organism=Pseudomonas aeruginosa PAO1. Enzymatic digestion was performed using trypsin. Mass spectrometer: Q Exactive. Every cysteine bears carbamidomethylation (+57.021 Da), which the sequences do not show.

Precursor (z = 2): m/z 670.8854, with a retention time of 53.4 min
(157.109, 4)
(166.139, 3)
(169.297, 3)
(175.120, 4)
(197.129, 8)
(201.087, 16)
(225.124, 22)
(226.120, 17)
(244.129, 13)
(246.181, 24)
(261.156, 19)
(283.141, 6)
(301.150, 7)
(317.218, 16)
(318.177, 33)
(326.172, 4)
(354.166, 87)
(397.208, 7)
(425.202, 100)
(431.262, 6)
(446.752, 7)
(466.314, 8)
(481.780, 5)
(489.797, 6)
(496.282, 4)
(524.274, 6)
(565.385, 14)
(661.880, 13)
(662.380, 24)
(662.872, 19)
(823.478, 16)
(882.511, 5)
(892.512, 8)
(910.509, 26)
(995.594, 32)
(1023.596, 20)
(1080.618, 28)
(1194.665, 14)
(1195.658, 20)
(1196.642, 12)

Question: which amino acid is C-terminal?
K (lysine).

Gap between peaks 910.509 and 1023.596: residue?
The observed gap, 113.087, agrees with the residue mass of leucine or isoleucine (L/I), 113.084.

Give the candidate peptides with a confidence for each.
RPLVVSGNSLGNK - confident

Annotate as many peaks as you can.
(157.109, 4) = none
(166.139, 3) = none
(169.297, 3) = none
(175.120, 4) = none
(197.129, 8) = none
(201.087, 16) = none
(225.124, 22) = none
(226.120, 17) = none
(244.129, 13) = y2-NH3
(246.181, 24) = none
(261.156, 19) = y2
(283.141, 6) = none
(301.150, 7) = y3-NH3
(317.218, 16) = none
(318.177, 33) = y3
(326.172, 4) = none
(354.166, 87) = none
(397.208, 7) = none
(425.202, 100) = none
(431.262, 6) = y4
(446.752, 7) = b9-H2O++
(466.314, 8) = b4
(481.780, 5) = none
(489.797, 6) = none
(496.282, 4) = none
(524.274, 6) = none
(565.385, 14) = b5
(661.880, 13) = p-H2O++
(662.380, 24) = p-NH3++
(662.872, 19) = none
(823.478, 16) = b8
(882.511, 5) = a9
(892.512, 8) = none
(910.509, 26) = b9
(995.594, 32) = none
(1023.596, 20) = b10
(1080.618, 28) = b11
(1194.665, 14) = b12
(1195.658, 20) = b12 isotope
(1196.642, 12) = none

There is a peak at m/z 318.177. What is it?
That peak, m/z 318.177, is y3: the last 3 residues (GNK), charge 1+.